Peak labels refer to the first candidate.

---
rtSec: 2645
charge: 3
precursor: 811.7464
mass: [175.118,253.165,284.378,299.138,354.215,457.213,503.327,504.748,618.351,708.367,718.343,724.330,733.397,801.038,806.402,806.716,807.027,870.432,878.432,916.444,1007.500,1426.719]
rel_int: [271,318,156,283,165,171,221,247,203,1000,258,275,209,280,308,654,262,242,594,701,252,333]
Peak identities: b8+ (916.444); b13+ (1426.719); y1+ (175.118); y8+ (1007.500); y7+ (870.432); y4+ (503.327); y5+ (618.351)
Assignment: VRPDDYGIPITAQHHDDKTVR, 90%
Modifications: none | Elemental formula: C105H165N33O34 | Calculated monoisotopic mass: 2432.2197 Da | Backbone bonds with an ion: 6 of 20 | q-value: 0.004 | Residues whose order the peaks leave open: V1-I8, P9-Q13, H15-D16, K18-V20

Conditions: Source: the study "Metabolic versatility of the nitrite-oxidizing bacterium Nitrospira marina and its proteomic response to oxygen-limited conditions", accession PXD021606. The sample was prepared from Nitrospira marina Nb-295. Protease for the digest: trypsin. Measured on Q Exactive.